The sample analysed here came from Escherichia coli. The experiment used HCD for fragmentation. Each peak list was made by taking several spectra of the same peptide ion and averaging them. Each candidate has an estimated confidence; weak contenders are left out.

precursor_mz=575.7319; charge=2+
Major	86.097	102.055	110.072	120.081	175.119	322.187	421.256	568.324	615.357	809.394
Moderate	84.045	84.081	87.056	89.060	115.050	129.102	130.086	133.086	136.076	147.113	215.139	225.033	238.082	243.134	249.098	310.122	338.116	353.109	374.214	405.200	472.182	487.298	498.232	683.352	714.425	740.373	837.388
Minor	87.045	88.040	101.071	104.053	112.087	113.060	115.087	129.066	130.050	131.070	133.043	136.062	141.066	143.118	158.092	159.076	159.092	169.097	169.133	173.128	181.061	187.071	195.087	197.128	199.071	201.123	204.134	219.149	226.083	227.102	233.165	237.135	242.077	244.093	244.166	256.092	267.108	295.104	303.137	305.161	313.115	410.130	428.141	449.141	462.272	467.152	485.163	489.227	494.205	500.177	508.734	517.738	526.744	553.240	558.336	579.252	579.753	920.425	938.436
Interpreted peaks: {"y1": 175.119, "y2": 322.187, "y3": 421.256, "y4": 568.324, "y5": 683.352, "y6": 740.373, "b2": 115.050, "b3": 244.093, "y1-NH3": 158.092, "y2-NH3": 305.161, "y7-H3PO4": 809.394, "y7-H3PO4++": 405.200, "y8-H3PO4": 938.436, "y9-H3PO4++": 498.232, "b3-H2O": 226.083, "b4-H3PO4": 313.115, "b6-H3PO4": 485.163, "a2": 87.056, "prec-H3PO4++": 526.744, "imm. E-H2O": 84.045, "imm. D": 88.040, "imm. E": 102.055, "imm. R-NH3": 112.087, "imm. F": 120.081}
Suggested sequence: GGES[Phospho]GDFVFR
Posterior probability: 0.99
Explained intensity: 43%
Order taken from the database: none